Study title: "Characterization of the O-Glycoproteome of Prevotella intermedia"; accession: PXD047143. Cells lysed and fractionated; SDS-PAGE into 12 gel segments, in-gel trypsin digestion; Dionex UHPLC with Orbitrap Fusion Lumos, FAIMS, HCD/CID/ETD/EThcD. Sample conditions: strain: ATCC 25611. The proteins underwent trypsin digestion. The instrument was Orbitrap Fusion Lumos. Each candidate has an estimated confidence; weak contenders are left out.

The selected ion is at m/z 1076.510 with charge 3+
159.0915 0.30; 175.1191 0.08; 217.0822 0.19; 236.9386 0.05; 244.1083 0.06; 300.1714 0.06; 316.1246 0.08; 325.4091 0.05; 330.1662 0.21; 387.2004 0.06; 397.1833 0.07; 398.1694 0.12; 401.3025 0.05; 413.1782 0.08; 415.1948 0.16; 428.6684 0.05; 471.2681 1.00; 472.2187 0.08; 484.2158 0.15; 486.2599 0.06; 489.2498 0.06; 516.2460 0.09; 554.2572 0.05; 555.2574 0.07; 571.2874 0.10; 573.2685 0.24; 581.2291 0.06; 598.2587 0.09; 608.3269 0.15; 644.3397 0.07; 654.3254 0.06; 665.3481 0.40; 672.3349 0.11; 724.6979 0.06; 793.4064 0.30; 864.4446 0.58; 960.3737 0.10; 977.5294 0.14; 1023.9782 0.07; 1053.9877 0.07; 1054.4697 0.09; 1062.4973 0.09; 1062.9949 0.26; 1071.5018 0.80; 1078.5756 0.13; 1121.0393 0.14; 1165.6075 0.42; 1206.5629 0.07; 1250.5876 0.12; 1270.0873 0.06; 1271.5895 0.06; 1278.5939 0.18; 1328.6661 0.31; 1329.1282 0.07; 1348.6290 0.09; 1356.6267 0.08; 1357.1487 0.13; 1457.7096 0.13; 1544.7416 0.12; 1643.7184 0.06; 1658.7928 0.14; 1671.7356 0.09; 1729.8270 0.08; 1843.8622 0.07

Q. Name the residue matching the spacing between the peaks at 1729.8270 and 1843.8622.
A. The separation is 114.0352, consistent with asparagine (N) at residue mass 114.0429.

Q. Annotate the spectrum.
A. 175.12 y1; 471.27 y4; 608.33 y5; 665.35 y6; 793.41 y7; 864.44 y8; 977.53 y9; 1078.58 y10; 1165.61 y11; 1328.67 y12; 1457.71 y13; 1544.74 y14; 1658.79 y15; 1729.83 y16; 1843.86 y17; 1071.50 y20 2+; 1121.04 y21 2+; 1206.56 y23 2+; 1278.59 y25 2+; 217.08 b2; 330.17 b3; 516.25 b4; 573.27 b5; 672.33 b6; 1062.50 y20-H2O 2+; 1062.99 y20-NH3 2+; 1270.09 y25-NH3 2+; 555.26 b5-H2O; 654.33 b6-H2O; 644.34 a6; 244.11 internal WG; 300.17 internal LW; 316.12 internal SNN; 413.18 internal PSNN; 415.19 internal DLW; 472.22 internal DLWG; 484.22 internal PSNNA; 598.26 internal PSNNAN; 159.09 Imm-W

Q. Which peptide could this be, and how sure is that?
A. {"TDLWGVGSGNVPSNNANSEYSTIAQGHPQAR": "99%"}